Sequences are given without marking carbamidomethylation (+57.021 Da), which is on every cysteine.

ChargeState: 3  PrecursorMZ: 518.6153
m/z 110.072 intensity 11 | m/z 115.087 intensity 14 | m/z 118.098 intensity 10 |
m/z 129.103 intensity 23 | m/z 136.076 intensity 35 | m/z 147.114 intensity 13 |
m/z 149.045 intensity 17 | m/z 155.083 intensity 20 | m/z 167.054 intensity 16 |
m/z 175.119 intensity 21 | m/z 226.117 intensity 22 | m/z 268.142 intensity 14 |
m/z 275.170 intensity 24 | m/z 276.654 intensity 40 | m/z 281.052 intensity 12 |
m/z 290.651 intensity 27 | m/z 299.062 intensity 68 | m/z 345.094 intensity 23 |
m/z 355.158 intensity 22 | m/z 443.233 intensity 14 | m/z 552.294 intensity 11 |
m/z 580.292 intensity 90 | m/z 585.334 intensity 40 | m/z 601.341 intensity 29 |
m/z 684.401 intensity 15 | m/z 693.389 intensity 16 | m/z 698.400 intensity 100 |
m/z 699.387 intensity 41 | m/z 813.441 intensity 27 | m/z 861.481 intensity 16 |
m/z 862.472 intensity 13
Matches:
1) QRGTHIYPGVNVGR, 90%
Chemical formula: C67H108N24O19
Theoretical neutral mass: 1552.8223 Da
Precursor error: +1.2 ppm
Explained intensity: 45%
Taxon: Streptococcus pneumoniae
Neutral mass: 1552.824 Da
Identified fragments: 110.072 (imm. H); 136.076 (imm. Y); 155.083 (internal-PG); 175.119 (y1); 268.142 (b2-NH3); 290.651 (b5^2); 443.233 (b4); 580.292 (b5); 601.341 (y6); 693.389 (b6); 698.400 (y7)

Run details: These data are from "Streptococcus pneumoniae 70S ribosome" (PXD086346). The sample was obtained from Streptococcus pneumoniae TIGR4. The study checks for ribosomal protein bL27 and its N-terminal processing in purified 70S ribosomes of Streptococcus pneumoniae. Ribosomes from wild-type TIGR4 are compared with those from a TIGR4 mutant lacking the Prp protease, one run each. Conditions of this sample: strain: TIGR4; material: purified 70S ribosome; genotype: wild type; extract: in-gel trypsin digest, three gel slices. The digesting enzyme was trypsin. Which instrument? Q Exactive HF.